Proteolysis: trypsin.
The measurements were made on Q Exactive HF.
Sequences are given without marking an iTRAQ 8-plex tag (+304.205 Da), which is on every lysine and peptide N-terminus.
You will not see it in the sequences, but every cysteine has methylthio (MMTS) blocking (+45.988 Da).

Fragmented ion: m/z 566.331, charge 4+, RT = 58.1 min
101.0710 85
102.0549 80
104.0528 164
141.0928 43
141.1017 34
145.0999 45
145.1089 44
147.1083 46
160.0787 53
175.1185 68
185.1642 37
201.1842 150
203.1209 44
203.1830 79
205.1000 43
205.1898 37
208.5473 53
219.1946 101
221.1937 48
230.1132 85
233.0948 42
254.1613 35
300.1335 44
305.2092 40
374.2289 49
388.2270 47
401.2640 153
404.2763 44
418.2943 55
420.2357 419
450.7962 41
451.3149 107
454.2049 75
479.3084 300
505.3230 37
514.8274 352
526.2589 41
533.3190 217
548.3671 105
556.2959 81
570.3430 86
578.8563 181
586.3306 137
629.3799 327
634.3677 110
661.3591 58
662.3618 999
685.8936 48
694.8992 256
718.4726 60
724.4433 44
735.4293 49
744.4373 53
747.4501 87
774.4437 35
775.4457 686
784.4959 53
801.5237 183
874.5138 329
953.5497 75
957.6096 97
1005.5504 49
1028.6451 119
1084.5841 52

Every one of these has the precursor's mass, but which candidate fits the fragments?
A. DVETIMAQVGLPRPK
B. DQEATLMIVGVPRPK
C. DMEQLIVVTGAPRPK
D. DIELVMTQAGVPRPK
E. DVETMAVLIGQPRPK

D; DIELVMTQAGVPRPK. Matched b and y fragment ions: 5 for A, 8 for B, 5 for C, 19 for D and 5 for E.

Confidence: 0.99
Matched peaks: Imm-Q 101.0710 | Imm-E 102.0549 | Imm-M 104.0528 | MT-CO internal 205.1000 | TQ internal 230.1132 | MT internal 233.0948 | PR internal 254.1613 | whole tag 305.2092 | y(4)++ 401.2640 | b(1)+ 420.2357 | y(5)++ 450.7962 | y(1)+ 451.3149 | y(6)++ 479.3084 | a(2)+ 505.3230 | y(7)++ 514.8274 | b(2)+ 533.3190 | y(2)+ 548.3671 | y(8)-NH3++ 570.3430 | y(8)++ 578.8563 | y(9)++ 629.3799 | a(3)+ 634.3677 | b(3)+ 662.3618 | y(10)-H2O++ 685.8936 | y(10)++ 694.8992 | y(11)-H2O++ 735.4293 | y(11)++ 744.4373 | a(4)+ 747.4501 | b(4)+ 775.4457 | y(4)-NH3+ 784.4959 | y(4)+ 801.5237 | b(5)+ 874.5138 | y(6)+ 957.6096 | b(6)+ 1005.5504 | y(7)+ 1028.6451